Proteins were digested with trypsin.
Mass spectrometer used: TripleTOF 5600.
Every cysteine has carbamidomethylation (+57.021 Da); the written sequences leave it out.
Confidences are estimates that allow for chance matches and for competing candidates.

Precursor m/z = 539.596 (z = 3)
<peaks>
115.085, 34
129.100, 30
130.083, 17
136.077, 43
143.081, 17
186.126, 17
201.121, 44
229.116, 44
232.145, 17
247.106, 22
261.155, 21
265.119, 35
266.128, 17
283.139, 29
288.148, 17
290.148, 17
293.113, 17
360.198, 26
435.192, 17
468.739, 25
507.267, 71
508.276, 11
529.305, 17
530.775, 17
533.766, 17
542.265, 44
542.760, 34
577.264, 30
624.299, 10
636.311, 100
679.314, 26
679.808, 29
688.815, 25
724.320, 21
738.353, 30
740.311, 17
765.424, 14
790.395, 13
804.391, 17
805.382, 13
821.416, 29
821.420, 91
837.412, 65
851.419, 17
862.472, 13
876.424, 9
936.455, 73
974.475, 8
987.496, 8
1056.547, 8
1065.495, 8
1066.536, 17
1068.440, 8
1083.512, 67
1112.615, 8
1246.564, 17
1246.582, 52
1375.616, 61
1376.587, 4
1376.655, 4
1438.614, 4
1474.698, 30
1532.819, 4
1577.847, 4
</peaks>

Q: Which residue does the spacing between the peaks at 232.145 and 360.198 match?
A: Observed 128.053, residue mass 128.059, matched to glutamine (Q).

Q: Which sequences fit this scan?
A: {"AAVEYFDGKEFQGR": "confident, 99%"}

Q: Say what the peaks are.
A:
636.311	y5+
821.420	y7+
936.455	y8+
507.267	y4+
1083.512	y9+
1375.616	y11+
1246.582	y10+
201.121	internal VE-CO
542.265	y9++
229.116	internal VE
136.077	immonium Y
265.119	internal EY-CO
115.085	a2+
1474.698	y12+
679.808	y11-NH3++
360.198	y3+
679.314	y11-H2O++
468.739	y8++
232.145	y2+
293.113	internal EY
143.081	b2+
186.126	internal GK
804.391	y7-NH3+
1065.495	y9-H2O+

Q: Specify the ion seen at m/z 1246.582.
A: m/z: 1246.582 | Ion: y10+ | Description: the last 10 residues (YFDGKEFQGR), charge 1+

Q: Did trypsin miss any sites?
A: After K9; 1 in total.

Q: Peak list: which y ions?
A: y2, y3, y4, y5, y7, y8, y9, y10, y11 and y12.

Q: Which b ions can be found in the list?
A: b2.